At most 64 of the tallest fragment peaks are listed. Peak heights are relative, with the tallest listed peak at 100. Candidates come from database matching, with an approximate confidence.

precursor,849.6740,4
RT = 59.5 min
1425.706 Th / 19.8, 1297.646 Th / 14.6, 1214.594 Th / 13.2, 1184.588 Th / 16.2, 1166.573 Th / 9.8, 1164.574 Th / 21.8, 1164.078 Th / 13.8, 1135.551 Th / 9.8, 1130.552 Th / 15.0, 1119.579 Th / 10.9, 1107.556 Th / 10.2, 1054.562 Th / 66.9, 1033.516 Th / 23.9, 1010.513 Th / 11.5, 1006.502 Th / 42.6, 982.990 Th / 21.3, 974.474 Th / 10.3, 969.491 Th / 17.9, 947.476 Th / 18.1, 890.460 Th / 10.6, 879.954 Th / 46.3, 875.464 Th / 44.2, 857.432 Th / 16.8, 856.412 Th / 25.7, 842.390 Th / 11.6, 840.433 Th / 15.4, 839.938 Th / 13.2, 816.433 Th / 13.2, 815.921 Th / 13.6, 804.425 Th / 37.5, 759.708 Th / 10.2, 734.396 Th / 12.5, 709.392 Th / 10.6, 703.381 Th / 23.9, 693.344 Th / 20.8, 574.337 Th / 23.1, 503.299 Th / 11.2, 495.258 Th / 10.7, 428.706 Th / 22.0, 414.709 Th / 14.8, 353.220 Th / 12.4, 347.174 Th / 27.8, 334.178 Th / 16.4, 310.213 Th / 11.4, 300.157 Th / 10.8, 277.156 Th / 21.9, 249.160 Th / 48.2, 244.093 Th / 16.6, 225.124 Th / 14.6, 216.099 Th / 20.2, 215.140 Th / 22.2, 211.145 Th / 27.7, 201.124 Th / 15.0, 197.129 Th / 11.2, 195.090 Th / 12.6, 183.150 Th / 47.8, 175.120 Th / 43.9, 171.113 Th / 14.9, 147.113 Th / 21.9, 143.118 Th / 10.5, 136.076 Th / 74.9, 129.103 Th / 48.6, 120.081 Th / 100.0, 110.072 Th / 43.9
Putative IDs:
* NPQHLLLEAVHSAGYAGPYGNSLMATEATINR (fairly confident)
Formula: C148H231N43O47S; Calculated monoisotopic mass: 3394.6728 Da; Precursor mass error: -1.7 ppm; Backbone bonds with an ion: 11 of 31; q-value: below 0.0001; Order taken from the database: N1-L6, L7-G14, A16-G17, P18-S22, T26-E27, T29-N31
Ions assigned:
1425.706 Th / 19.8 [none], 1297.646 Th / 14.6 [none], 1214.594 Th / 13.2 [none], 1184.588 Th / 16.2 [none], 1166.573 Th / 9.8 [none], 1164.574 Th / 21.8 [none], 1164.078 Th / 13.8 [none], 1135.551 Th / 9.8 [none], 1130.552 Th / 15.0 [b22-NH3^2+], 1119.579 Th / 10.9 [y10], 1107.556 Th / 10.2 [none], 1054.562 Th / 66.9 [none], 1033.516 Th / 23.9 [none], 1010.513 Th / 11.5 [none], 1006.502 Th / 42.6 [y9], 982.990 Th / 21.3 [none], 974.474 Th / 10.3 [none], 969.491 Th / 17.9 [none], 947.476 Th / 18.1 [none], 890.460 Th / 10.6 [none], 879.954 Th / 46.3 [b17^2+], 875.464 Th / 44.2 [y8], 857.432 Th / 16.8 [none], 856.412 Th / 25.7 [none], 842.390 Th / 11.6 [none], 840.433 Th / 15.4 [none], 839.938 Th / 13.2 [none], 816.433 Th / 13.2 [none], 815.921 Th / 13.6 [b15^2+], 804.425 Th / 37.5 [y7], 759.708 Th / 10.2 [b22^3+], 734.396 Th / 12.5 [b14^2+], 709.392 Th / 10.6 [none], 703.381 Th / 23.9 [b6], 693.344 Th / 20.8 [none], 574.337 Th / 23.1 [y5], 503.299 Th / 11.2 [y4], 495.258 Th / 10.7 [none], 428.706 Th / 22.0 [none], 414.709 Th / 14.8 [none], 353.220 Th / 12.4 [none], 347.174 Th / 27.8 [none], 334.178 Th / 16.4 [none], 310.213 Th / 11.4 [none], 300.157 Th / 10.8 [internal-EAV], 277.156 Th / 21.9 [none], 249.160 Th / 48.2 [none], 244.093 Th / 16.6 [none], 225.124 Th / 14.6 [none], 216.099 Th / 20.2 [internal-SAG], 215.140 Th / 22.2 [none], 211.145 Th / 27.7 [none], 201.124 Th / 15.0 [none], 197.129 Th / 11.2 [none], 195.090 Th / 12.6 [none], 183.150 Th / 47.8 [none], 175.120 Th / 43.9 [y1], 171.113 Th / 14.9 [none], 147.113 Th / 21.9 [none], 143.118 Th / 10.5 [none], 136.076 Th / 74.9 [imm(Y)], 129.103 Th / 48.6 [none], 120.081 Th / 100.0 [none], 110.072 Th / 43.9 [imm(H)]

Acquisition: Peptides were produced with trypsin as the protease. Fragmentation used: HCD.